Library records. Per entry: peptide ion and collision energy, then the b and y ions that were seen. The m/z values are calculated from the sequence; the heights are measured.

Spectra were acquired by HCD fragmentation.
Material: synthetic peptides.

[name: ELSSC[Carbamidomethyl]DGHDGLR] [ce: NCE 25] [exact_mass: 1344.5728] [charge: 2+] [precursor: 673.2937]
             peak_mz    RelativeIntensity                label
==============================================================
             175.119                   28                   y1
             243.134                   26                   b2
             330.166                    4                   b3
             345.224                   21                   y3
             460.251                   11                   y4
             465.198                   15               y8(2+)
             508.714                   29               y9(2+)
             552.230                  100              y10(2+)
             597.310                    6                   y5
             608.772                   21              y11(2+)
             654.332                   26                   y6
             769.359                   15                   y7
             886.336                    6                   b8
             929.389                   24                   y8
            1016.421                   14                   y9
            1103.453                   41                  y10
            1216.537                    6                  y11

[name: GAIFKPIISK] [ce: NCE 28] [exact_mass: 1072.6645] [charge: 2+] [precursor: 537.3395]
             peak_mz    RelativeIntensity                label
==============================================================
             129.066                    9                   b2
             147.113                   39                   y1
             234.145                   57                   y2
             242.150                   46                   b3
             347.229                   12                   y3
             389.218                    5                   b4
             416.768                   20               y7(2+)
             473.310                   62               y8(2+)
             508.829                   12               y9(2+)
             517.313                    4                   b5
             557.366                   76                   y5
             685.461                   57                   y6
             727.450                   23                   b7
             832.529                  100                   y7
             840.534                   29                   b8
             927.566                   13                   b9
             945.613                   16                   y8

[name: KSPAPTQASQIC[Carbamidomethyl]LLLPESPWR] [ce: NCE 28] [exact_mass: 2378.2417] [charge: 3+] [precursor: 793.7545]
             peak_mz    RelativeIntensity                label
==============================================================
             175.119                    3                   y1
             216.134                    1                   b2
             384.224                    4                   b4
             386.193                   17               y6(2+)
             442.735                    3               y7(2+)
             458.251                    3                   y3
             498.759                    2              b10(2+)
             545.283                   12                   y4
             555.301                    3              b11(2+)
             635.316                    7              b12(2+)
             674.326                    4                   y5
             691.858                    9              b13(2+)
             710.383                    3                   b7
             748.401                    7              b14(2+)
             771.378                  100                   y6
             781.420                    3                   b8
             804.943                    3              b15(2+)
             884.462                   25                   y7
             996.511                    6                  b10
             997.547                   19                   y8
            1109.595                    6                  b11
            1110.631                    8                   y9
            1269.626                    2                  b12
            1270.661                    7                  y10
            1382.710                    2                  b13
            1383.745                    2                  y11
            1495.794                    2                  b14
            1608.878                    3                  b15

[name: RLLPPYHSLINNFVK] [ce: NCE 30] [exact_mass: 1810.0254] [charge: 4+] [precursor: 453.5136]
             peak_mz    RelativeIntensity                label
==============================================================
             147.113                   22                   y1
             197.128                    2               y3(2+)
             240.668                    1               b4(2+)
             246.181                   14                   y2
             270.192                   39                   b2
             383.277                  100                   b3
             393.250                   10                   y3
             439.256                   14               b7(2+)
             476.926                    3              y12(3+)
             482.772                   43               b8(2+)
             507.293                   11                   y4
             536.301                   10               y9(2+)
             539.314                   17               b9(2+)
             595.856                    7              b10(2+)
             617.833                    2              y10(2+)
             621.336                   18                   y5
             652.877                    8              b11(2+)
             666.359                   10              y11(2+)
             709.899                    4              b12(2+)
             714.885                    8              y12(2+)
             734.420                    4                   y6
             740.445                   15                   b6
             847.504                    3                   y7
             877.504                    1                   b7
             934.536                    8                   y8
            1071.595                    2                   y9

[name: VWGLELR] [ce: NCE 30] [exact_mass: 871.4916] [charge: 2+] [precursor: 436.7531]
             peak_mz    RelativeIntensity                label
==============================================================
             175.119                    7                   y1
             286.155                    9                   b2
             288.203                   14                   y2
             343.176                    2                   b3
             387.219                    2               y6(2+)
             417.246                    5                   y3
             530.330                    5                   y4
             587.351                  100                   y5
             773.430                   28                   y6

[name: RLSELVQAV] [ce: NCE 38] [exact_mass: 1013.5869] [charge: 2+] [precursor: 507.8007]
             peak_mz    RelativeIntensity                label
==============================================================
             118.086                   30                   y1
             189.123                   22                   y2
             270.192                    2                   b2
             317.182                    2                   y3
             349.713                    1               b6(2+)
             357.224                    2                   b3
             449.261                    2               b8(2+)
             486.267                   52                   b4
             599.351                  100                   b5
             698.420                   67                   b6
             826.478                   38                   b7
             897.515                    6                   b8

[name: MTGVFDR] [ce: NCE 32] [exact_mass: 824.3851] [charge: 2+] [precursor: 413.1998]
             peak_mz    RelativeIntensity                label
==============================================================
             175.119                   47                   y1
             233.095                   13                   b2
             290.117                    2                   b3
             290.146                    5                   y2
             437.214                   34                   y3
             536.283                   12                   y4
             593.304                  100                   y5
             694.352                   70                   y6

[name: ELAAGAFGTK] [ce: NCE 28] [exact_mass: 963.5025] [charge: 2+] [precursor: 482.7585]
             peak_mz    RelativeIntensity                label
==============================================================
             147.113                    3                   y1
             243.134                   19                   b2
             248.160                    3                   y2
             305.182                   12                   y3
             314.171                    6                   b3
             326.177                    6               y7(2+)
             361.695                   10               y8(2+)
             418.237                    2               y9(2+)
             452.250                   17                   y4
             523.287                   11                   y5
             580.309                  100                   y6
             651.346                   64                   y7
             722.383                   82                   y8
             835.467                    2                   y9

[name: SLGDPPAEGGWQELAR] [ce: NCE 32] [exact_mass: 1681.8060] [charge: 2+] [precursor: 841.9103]
             peak_mz    RelativeIntensity                label
==============================================================
             175.119                    2                   y1
             201.123                    7                   b2
             246.156                    1                   y2
             258.145                    2                   b3
             359.240                    2                   y3
             373.172                    4                   b4
             470.225                    2                   b5
             488.283                    3                   y4
             607.302                   13              y11(2+)
             616.341                    2                   y5
             638.314                    1                   b7
             655.828                  100              y12(2+)
             767.357                    2                   b8
             802.421                    1                   y6
             859.442                    2                   y7
             916.464                   11                   y8
            1045.506                    6                   y9
            1116.543                    5                  y10
            1213.596                   15                  y11
            1310.649                   13                  y12

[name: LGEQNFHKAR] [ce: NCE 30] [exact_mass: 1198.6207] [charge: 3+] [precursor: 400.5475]
             peak_mz    RelativeIntensity                label
==============================================================
             171.113                   10                   b2
             175.119                   33                   y1
             246.156                   20                   y2
             256.159                    4               y4(2+)
             300.155                    1                   b3
             329.693                    2               y5(2+)
             374.251                   25                   y3
             386.714                    8               y6(2+)
             450.744                   16               y7(2+)
             511.310                   32                   y4
             515.265                   10               y8(2+)
             543.776                  100               y9(2+)
             658.378                   18                   y5
             772.421                   24                   y6
             900.480                    8                   y7

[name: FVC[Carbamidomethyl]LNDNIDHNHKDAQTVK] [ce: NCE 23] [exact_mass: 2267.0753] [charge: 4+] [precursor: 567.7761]
             peak_mz    RelativeIntensity                label
==============================================================
             247.144                   14                   b2
             407.175                    4                   b3
             583.615                    4              y15(3+)
             589.307                    2              y10(2+)
             621.310                   11              y16(3+)
             646.821                    4              y11(2+)
             674.653                   95              y17(3+)
             674.974                  100              b17(3+)
             707.676                   11              y18(3+)
             707.997                   11              b18(3+)
             874.919                    5              y15(2+)

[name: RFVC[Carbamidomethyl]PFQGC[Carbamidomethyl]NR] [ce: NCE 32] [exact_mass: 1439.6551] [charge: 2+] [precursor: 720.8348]
             peak_mz    RelativeIntensity                label
==============================================================
             175.119                  100                   y1
             304.177                   12                   b2
             403.245                   21                   b3
             506.214                   14                   y4
             563.276                   50                   b4
             807.397                   31                   b6
             878.394                   61                   y7
             935.456                   31                   b7
             992.477                   16                   b8
            1038.424                   29                   y8
            1137.493                   37                   y9
            1152.508                   12                   b9
            1266.551                   24                  b10
            1284.561                   56                  y10